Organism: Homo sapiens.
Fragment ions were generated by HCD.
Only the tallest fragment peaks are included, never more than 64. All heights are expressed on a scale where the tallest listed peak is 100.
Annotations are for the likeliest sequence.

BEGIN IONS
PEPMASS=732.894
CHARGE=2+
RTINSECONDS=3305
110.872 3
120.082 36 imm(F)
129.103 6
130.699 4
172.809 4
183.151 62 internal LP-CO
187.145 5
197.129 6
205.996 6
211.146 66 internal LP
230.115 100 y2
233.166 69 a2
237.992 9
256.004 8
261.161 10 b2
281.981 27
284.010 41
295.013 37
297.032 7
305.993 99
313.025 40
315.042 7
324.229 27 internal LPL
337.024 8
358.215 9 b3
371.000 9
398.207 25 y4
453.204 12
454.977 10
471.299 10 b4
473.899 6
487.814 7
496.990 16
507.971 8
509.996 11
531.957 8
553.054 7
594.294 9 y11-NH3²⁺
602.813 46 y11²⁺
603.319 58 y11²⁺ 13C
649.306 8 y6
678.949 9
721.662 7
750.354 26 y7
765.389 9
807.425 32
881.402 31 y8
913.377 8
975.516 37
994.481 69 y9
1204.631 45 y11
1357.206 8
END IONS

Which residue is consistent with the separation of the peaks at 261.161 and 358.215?
The difference is 97.054, which corresponds to proline (P), residue mass 97.053.

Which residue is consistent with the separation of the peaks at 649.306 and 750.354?
With a residue mass of 101.048, threonine (T) matches the gap of 101.048.

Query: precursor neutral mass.
1463.773 Da; that is (m/z − 1.00728) times 2.

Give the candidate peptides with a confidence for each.
FLPLLMTNHPAPN [very strong]